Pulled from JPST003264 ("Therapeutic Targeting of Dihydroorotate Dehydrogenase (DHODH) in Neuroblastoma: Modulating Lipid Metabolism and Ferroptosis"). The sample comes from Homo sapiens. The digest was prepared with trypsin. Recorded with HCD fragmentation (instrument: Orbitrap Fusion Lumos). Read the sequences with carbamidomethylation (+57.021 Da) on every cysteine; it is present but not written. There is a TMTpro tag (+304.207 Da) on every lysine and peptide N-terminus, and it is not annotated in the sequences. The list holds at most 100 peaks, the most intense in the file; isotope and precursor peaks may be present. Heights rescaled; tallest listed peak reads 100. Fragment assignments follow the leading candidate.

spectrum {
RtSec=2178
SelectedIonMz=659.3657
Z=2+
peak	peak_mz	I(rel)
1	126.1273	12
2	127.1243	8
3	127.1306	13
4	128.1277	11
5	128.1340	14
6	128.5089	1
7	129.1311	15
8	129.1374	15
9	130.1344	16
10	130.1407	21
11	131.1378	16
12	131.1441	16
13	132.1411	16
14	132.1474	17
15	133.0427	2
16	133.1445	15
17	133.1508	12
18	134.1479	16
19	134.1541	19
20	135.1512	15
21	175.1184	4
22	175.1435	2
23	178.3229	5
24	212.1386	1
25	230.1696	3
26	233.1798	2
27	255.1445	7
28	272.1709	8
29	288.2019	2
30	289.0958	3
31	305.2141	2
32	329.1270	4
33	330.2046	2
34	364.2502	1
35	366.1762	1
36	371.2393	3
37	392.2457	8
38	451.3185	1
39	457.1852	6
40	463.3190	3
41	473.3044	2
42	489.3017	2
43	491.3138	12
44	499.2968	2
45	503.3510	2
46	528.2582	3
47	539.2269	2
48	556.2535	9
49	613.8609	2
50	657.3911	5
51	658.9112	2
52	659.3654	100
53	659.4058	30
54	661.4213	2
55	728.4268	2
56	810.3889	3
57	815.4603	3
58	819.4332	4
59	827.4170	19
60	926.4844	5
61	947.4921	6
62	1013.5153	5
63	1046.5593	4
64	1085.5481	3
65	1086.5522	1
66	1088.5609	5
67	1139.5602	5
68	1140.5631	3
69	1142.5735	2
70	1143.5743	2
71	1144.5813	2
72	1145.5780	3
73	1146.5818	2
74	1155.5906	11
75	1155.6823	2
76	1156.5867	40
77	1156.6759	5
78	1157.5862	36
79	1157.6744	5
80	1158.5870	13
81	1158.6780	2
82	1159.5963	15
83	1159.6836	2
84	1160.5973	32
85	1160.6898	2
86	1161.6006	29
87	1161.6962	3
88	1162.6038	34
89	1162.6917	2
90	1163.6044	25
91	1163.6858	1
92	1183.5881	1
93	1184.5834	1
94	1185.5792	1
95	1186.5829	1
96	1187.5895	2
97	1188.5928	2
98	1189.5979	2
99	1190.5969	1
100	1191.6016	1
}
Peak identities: reporter 126.1273; reporter 127.1243; reporter 127.1306; reporter 128.1277; reporter 128.1340; reporter 129.1311; reporter 129.1374; reporter 130.1344; reporter 130.1407; reporter 131.1378; reporter 131.1441; reporter 132.1411; reporter 132.1474; imm(C(cam)) 133.0427; reporter 133.1445; reporter 133.1508; reporter 134.1479; reporter 134.1541; reporter 135.1512; y1 175.1184; y2-NH3 255.1445; y2 272.1709; cleaved tag 305.2141; internal PAC 329.1270; a1 364.2502; y3 371.2393; b1 392.2457; internal PACQ 457.1852; a2 463.3190; b2-H2O 473.3044; b2 491.3138; y4 499.2968; internal PACQV 556.2535; prec++ 659.3654; y7-NH3 810.3889; b5 819.4332; y7 827.4170; y8 926.4844; b6 947.4921; b7 1046.5593
Proposed peptide: SVPACQVPR [very strong]
Modifications: only the fixed ones | Intensity explained: 55% | Bond coverage: 6 of 8 | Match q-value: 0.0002 | Protein match: Ribonuclease P protein subunit p38 (RPP38, P78345) | Location: 155-163 | Species: Homo sapiens | Neutral mass: 1316.717 Da